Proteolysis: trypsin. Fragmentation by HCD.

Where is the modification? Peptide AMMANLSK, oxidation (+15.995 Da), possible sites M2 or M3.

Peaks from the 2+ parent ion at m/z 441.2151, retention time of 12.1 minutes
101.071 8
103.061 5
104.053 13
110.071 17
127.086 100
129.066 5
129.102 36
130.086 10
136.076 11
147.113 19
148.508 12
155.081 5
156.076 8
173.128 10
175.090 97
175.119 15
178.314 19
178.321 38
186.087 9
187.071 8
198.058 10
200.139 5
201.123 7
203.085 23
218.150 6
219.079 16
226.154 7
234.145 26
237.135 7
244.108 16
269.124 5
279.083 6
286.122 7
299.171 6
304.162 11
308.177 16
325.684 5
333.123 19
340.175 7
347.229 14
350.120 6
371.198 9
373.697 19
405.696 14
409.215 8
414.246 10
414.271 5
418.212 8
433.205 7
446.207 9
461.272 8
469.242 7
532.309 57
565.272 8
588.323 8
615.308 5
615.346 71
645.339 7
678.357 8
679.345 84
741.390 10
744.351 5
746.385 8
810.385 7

Evidence: b2 at 203.085, y6++ at 340.175 and y6 at 679.345. Fits M3. Does not fit M2. It sits on M3: AMM(+15.99)ANLSK.

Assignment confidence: confident
What each peak is:
104.053	imm M
129.102	y1-H2O
130.086	y1-NH3
147.113	y1
175.090	a2
203.085	b2
234.145	y2
286.122	b3-CH4SO
299.171	internal-ANL
308.177	y6-CH4SO++
333.123	internal-M(+15.99)AN
340.175	y6++
347.229	y3
350.120	b3
373.697	y7-CH4SO++
405.696	y7++
409.215	p-CH4SO++
446.207	internal-M(+15.99)ANL
461.272	y4
532.309	y5
615.346	y6-CH4SO
679.345	y6
746.385	y7-CH4SO
810.385	y7